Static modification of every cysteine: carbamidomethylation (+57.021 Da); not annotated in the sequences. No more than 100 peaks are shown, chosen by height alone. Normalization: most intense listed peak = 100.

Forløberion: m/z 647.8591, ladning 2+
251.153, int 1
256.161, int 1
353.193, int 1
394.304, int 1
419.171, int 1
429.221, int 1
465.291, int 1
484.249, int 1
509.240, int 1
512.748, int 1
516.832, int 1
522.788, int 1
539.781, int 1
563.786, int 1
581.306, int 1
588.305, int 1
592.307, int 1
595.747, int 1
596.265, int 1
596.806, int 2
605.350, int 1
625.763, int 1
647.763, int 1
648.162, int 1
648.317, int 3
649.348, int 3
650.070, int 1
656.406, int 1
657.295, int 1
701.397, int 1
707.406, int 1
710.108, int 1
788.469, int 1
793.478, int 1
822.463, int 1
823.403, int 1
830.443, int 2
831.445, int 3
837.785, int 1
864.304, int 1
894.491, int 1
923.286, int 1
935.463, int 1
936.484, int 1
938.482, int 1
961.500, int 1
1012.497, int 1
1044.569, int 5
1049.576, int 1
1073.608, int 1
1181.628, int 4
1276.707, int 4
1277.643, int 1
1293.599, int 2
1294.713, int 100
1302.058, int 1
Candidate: IHK[hydroxyisobutyryl]ELNDLAR, 40%
Precursor neutral mass: 1293.704 Da
Marked peaks: 1294.71 p, 1044.57 y8, 1181.63 y9, 830.44 y7, 707.41 b5, 936.48 b7, 701.40 y6, 588.31 y5, 251.15 b2, 522.79 y8 2+, 465.29 b3, 1049.58 b8

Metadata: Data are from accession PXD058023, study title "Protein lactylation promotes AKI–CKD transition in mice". Derived from Mus musculus. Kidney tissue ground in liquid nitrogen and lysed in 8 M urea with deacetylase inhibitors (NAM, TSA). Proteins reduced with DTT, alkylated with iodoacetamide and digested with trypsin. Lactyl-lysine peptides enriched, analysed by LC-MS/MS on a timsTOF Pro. Conditions of this sample: material: kidney. The sample was digested using trypsin. Run on timsTOF Pro. Processing: isotope clusters collapsed and converted to charge 1; other peaks left as measured.